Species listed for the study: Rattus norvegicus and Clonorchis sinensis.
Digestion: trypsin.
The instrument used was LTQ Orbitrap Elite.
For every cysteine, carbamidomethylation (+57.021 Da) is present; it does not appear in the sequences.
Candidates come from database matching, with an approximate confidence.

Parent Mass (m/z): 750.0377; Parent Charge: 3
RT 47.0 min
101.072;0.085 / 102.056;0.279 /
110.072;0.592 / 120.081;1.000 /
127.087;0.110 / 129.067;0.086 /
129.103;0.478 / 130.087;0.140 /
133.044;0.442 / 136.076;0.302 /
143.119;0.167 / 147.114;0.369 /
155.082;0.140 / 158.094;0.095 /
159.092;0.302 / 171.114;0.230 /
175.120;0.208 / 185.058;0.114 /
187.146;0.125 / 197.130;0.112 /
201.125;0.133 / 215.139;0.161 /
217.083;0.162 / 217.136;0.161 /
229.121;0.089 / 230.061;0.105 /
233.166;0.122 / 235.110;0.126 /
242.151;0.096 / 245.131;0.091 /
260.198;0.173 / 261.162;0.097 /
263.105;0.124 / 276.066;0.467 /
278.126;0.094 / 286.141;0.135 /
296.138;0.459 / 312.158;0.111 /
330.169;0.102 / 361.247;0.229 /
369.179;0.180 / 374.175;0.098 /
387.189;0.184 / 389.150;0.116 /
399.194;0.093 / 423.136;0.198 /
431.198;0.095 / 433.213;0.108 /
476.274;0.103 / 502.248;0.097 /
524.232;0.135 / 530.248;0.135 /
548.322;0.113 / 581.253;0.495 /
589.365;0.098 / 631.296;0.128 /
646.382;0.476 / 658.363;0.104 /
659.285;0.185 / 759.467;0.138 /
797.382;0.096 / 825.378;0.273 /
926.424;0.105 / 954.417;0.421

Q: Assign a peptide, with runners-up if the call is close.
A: ASHPMGPFELCDFIGLDTLK [firm, 99%]

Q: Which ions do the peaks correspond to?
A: y1 at 147.114, y2 at 260.198, y3 at 361.247, y4 at 476.274, y5 at 589.365, y6 at 646.382, y7 at 759.467, b3 at 296.138, b5 at 524.232, b6 at 581.253, b8 at 825.378, b9 at 954.417, y1-H2O at 129.103, y1-NH3 at 130.087, b3-H2O at 278.126, a8 at 797.382, a9 at 926.424, GP-CO internal at 127.087, IG-CO internal at 143.119, GP internal at 155.082, IG internal at 171.114, TL-CO internal at 187.146, TL-H2O internal at 197.130, LD-CO internal at 201.125, TL internal at 215.139, DT internal at 217.083, PF-CO internal at 217.136, LD internal at 229.121, FI-CO internal at 233.166, DF-CO internal at 235.110, PF internal at 245.131, FI internal at 261.162, DF internal at 263.105, CD internal at 276.066, GLD internal at 286.141, LDT-H2O internal at 312.158, LDT internal at 330.169, PFE internal at 374.175, GLDT internal at 387.189, LCD internal at 389.150, CDF internal at 423.136, GPFE internal at 431.198, DFIG internal at 433.213, PMGPF internal at 530.248, immonium E at 102.056, immonium H at 110.072, immonium F at 120.081, immonium C(cam) at 133.044

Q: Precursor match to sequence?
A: Theoretical m/z = 750.0307, thus error = +9.3 ppm.

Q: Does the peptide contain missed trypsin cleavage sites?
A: Zero missed sites.

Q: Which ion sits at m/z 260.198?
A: The identity of the m/z 260.198 peak is y2: the last 2 residues (LK), charge 1+.

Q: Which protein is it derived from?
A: 3-hydroxyacyl-CoA dehydrogenase (CSKR_104768, A0A8T1M274, Clonorchis sinensis), residues 293 to 312; number of other genes with the same peptide: 1.